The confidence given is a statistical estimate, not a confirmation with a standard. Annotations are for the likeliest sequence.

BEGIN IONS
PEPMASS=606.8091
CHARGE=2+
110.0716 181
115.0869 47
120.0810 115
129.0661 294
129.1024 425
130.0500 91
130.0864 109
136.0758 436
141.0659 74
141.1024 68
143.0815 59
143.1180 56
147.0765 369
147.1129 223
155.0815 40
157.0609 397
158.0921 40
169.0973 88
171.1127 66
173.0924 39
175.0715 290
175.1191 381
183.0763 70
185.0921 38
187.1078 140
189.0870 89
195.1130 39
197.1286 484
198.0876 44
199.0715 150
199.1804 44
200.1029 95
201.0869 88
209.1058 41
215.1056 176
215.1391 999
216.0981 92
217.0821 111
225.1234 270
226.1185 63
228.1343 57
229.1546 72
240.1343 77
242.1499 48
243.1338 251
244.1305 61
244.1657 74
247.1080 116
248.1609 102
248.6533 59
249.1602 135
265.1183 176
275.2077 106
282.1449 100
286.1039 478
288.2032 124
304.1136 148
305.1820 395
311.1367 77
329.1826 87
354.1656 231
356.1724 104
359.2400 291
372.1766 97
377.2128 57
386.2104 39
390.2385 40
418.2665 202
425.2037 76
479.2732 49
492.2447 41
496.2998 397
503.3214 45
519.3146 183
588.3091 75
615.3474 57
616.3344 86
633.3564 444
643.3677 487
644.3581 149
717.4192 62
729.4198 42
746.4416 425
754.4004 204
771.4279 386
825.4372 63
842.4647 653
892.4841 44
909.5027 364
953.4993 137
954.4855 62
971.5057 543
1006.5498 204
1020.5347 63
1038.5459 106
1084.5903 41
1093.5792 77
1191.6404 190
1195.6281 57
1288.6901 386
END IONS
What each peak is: y1 +K at 147.11, y2 +T at 248.16, y3 +G at 305.18, y4 +L at 418.27, y5 +T at 519.31, y6 +N at 633.36, y7 +L at 746.44, y8 +Y at 909.50, y9 +E at 1038.55, b2 +SS at 175.07, b3 +E at 304.11, y1-H2O at 129.10, y1-NH3 at 130.09, y6-H2O at 615.35, y6-NH3 at 616.33, y7-NH3 at 729.42, y8-NH3 at 892.48, y9-H2O at 1020.53, b2-H2O at 157.06, b3-H2O at 286.10, a2 at 147.08, internal LNT at 329.18, internal YLNT at 492.24, imm. Y at 136.08
Interpretation: SSEYLNTLGTK
ID confidence: 99%
PTMs: none | Molecular formula: C52H85N13O20 | Mass error: +0.2 ppm | Explained intensity: 33% | Cleavages seen: 9 of 10 | Measured neutral mass: 1211.604 Da | Order taken from the database: none

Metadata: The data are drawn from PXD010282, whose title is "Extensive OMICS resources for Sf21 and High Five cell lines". The study covers Spodoptera frugiperda and Trichoplusia ni. Enzymatic digestion was performed using trypsin. The software merged each recognised isotope cluster into one peak at charge 1.